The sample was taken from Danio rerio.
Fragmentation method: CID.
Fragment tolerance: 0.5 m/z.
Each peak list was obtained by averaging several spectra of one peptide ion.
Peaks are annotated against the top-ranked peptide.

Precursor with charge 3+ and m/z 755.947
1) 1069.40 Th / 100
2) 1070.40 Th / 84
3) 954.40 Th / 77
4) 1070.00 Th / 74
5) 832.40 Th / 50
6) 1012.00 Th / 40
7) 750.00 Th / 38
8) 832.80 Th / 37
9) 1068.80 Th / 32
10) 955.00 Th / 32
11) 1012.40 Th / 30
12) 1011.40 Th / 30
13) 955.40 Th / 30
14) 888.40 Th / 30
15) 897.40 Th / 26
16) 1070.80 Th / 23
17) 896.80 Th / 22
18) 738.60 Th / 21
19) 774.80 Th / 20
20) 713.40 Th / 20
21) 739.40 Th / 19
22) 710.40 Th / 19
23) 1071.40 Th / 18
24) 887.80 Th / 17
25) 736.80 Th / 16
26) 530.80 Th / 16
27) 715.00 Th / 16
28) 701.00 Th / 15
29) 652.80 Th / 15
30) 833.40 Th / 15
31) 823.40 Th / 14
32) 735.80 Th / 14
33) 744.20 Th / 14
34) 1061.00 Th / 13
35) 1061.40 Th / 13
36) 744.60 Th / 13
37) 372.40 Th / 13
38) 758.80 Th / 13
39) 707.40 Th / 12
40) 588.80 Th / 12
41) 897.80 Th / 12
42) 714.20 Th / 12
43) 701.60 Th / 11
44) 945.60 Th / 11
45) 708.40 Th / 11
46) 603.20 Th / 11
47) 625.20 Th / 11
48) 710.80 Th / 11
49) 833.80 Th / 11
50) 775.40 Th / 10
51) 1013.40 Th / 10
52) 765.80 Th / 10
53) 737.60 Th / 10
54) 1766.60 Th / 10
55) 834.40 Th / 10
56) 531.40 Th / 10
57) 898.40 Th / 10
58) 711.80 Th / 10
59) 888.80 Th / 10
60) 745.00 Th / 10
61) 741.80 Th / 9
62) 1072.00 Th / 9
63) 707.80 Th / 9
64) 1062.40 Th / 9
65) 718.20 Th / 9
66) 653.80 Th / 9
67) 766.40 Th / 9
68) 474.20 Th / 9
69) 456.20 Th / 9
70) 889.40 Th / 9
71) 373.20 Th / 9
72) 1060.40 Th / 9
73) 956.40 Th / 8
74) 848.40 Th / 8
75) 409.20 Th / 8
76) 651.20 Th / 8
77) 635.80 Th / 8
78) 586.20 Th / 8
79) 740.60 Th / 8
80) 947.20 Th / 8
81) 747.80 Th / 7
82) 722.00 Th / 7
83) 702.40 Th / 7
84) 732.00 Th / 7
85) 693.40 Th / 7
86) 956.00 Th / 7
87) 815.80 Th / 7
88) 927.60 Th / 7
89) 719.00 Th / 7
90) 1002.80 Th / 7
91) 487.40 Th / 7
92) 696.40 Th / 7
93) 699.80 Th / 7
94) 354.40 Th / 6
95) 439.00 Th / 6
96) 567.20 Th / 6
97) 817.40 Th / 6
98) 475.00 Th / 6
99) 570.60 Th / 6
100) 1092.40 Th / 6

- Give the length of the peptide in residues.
  It has 20 residues.

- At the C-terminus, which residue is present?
  The residue is lysine (K).

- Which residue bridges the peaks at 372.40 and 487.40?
  They sit 115.00 apart, and that matches aspartate (D) (residue mass 115.03).

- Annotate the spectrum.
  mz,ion
1069.40,y18++
954.40,y16++
832.40,y14++
1012.00,y17++
750.00,p-H2O+++
896.80,y15++
713.40,y18+++
710.40,y12++
530.80,y9++
652.80,y11++
372.40,y3
945.60,y8 or y16-H2O++
603.20,b6
718.20,b7
474.20,b5
456.20,b5-H2O
1060.40,y9 or b19++
927.60,y8-H2O
1002.80,y17-H2O++
487.40,y4

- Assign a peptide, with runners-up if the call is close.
  1. GADDDEDEDEDDEDDVDPKK 0.99

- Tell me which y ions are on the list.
  y3, y4, y9, y11, y12, y14, y15, y16, y17 and y18.